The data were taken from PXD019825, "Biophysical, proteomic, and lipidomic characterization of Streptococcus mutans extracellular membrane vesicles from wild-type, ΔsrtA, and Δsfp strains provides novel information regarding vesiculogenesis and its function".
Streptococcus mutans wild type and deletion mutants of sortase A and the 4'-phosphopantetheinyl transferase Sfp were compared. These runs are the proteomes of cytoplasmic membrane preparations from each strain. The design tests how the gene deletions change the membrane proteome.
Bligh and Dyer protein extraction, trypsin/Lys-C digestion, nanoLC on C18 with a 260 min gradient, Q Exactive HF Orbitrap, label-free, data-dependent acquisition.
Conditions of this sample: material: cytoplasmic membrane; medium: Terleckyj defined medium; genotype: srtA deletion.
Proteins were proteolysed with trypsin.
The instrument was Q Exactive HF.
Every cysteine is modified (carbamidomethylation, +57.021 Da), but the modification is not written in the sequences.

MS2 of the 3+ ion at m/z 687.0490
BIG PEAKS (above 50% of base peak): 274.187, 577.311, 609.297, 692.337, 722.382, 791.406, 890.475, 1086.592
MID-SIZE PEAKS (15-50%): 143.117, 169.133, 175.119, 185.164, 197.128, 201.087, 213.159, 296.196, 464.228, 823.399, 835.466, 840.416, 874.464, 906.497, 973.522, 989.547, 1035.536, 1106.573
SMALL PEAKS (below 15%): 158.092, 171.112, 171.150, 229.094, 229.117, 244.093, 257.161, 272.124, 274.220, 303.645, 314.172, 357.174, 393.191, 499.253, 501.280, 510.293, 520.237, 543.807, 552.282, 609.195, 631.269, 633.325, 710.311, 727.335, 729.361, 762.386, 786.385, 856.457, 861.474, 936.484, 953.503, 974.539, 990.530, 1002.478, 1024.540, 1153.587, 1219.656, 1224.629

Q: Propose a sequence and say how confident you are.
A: VILQDFTGVPVVVDLASMR
Reliability: 99%

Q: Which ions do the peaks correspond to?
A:
158.092 y1-NH3
169.133 int VP-CO
175.119 y1
185.164 a2
197.128 int VP
213.159 b2
229.117 int DL
244.093 int QD
296.196 int VPV
314.172 int VVD
357.174 int LQD
393.191 y3
464.228 y4
510.293 int PVVVD
577.311 y5
692.337 y6
791.406 y7
856.457 b8-H2O
874.464 b8
890.475 y8
989.547 y9
1086.592 y10
Another precursor seems to contribute: AVDNVNNIIAEALIGYDVR [z=3] - b2 171.112, y2 274.187, b5 499.253, y5 609.297, y6 722.382, b7 727.335, y7 835.466, b8 840.416, y8 906.497, b9 953.503, b10 1024.540, b11 1153.587